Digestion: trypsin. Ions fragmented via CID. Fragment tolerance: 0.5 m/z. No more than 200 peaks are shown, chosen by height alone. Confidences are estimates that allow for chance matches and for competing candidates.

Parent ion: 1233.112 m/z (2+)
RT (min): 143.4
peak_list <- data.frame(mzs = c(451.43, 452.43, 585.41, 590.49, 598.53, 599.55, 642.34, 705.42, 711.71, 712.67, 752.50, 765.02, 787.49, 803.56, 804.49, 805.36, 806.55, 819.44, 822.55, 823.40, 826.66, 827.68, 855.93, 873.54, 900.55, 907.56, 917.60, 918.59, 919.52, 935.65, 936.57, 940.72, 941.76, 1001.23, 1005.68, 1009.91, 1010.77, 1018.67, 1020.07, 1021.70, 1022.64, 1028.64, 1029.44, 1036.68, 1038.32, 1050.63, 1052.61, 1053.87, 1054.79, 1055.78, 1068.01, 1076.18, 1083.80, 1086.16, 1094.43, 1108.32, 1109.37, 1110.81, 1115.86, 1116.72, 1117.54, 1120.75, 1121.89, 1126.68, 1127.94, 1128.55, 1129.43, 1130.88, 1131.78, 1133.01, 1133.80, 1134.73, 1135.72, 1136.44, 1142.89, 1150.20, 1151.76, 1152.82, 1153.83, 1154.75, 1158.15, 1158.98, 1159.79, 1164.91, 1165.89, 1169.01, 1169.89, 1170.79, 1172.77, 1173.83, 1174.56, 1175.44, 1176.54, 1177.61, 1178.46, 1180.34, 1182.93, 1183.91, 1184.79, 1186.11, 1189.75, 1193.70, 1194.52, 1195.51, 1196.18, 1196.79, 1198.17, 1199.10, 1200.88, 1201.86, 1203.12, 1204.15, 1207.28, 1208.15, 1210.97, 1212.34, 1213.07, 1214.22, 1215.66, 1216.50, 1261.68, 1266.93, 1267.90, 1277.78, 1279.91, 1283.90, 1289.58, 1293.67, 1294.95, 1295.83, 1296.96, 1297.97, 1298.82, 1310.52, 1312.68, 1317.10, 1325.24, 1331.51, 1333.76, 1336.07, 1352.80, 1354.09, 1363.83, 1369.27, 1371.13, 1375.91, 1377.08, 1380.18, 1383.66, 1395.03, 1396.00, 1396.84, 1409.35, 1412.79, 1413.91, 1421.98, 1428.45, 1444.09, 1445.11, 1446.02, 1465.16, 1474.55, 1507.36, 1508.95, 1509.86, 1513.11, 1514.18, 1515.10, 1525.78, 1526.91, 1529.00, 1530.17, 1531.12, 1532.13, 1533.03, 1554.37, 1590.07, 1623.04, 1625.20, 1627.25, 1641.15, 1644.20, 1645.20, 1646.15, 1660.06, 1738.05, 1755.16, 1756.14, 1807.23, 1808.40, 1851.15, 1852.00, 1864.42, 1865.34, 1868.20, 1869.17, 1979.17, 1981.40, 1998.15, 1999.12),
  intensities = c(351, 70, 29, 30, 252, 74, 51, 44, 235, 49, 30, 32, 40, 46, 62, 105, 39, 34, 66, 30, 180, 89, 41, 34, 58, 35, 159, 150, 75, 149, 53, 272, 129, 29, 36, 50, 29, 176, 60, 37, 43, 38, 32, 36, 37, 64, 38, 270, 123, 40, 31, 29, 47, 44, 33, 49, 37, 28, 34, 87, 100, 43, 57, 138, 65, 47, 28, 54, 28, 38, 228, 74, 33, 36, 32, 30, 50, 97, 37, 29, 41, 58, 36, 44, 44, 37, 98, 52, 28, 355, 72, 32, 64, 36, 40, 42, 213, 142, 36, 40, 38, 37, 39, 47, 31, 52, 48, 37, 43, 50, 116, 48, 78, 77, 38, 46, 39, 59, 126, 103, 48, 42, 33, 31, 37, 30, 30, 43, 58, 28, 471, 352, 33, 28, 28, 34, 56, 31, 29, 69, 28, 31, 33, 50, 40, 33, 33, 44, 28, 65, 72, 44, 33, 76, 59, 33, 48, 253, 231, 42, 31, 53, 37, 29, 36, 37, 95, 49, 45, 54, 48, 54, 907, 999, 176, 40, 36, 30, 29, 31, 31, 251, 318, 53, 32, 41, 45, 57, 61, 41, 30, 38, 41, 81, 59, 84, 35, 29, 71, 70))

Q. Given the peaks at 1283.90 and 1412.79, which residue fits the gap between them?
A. The residue mass of glutamate (E) is 129.04, which matches the gap of 128.89.

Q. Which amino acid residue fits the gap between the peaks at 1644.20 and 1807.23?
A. The gap amounts to 163.03; the matching residue is tyrosine (Y) at residue mass 163.06.

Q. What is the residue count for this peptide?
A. It contains 19 residues.

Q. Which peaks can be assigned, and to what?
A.
y1 +K[+304.2071] 451.43
y2 +F 598.53
y3 +L 711.71
y4 +D 826.66
y5 +N 940.72
y6 +L 1053.87
y7 +E 1182.93
y8 +N 1296.96
y9 +F 1444.09
y10 +S 1531.12
y11 +I 1644.20
y12 +Y 1807.23
b8 822.55
b9 +I 935.65
b10 +S 1022.64
b11 +F 1169.89
b12 +N 1283.90
b13 +E 1412.79
b17 1868.20
y17-H2O++ 1117.54
b6-NH3 585.41
b8-H2O 804.49
b8-NH3 805.36
b9-H2O 917.60
b10-NH3 1005.68
b11-H2O 1151.76
b11-NH3 1152.82
y1 isotope 452.43
y2 isotope 599.55
y3 isotope 712.67
b8-NH3 isotope 806.55
b8 isotope 823.40
y4 isotope 827.68
b9 isotope 936.57
y5 isotope 941.76
y6 isotope 1054.79
b11-NH3 isotope 1153.83
b11 isotope 1170.79
y7 isotope 1183.91
y8 isotope 1297.97
b13 isotope 1413.91
y9 isotope 1445.11
y10 isotope 1532.13
y11 isotope 1645.20
y12 isotope 1808.40
b17 isotope 1869.17

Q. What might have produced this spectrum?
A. VDTDGNGYISFNELNDLFK[+304.2071]
Confidence: 99%

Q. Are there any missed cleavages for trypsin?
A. It has none.

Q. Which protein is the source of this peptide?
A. Plastin-2 (LCP1, P13796), residues 21 to 39.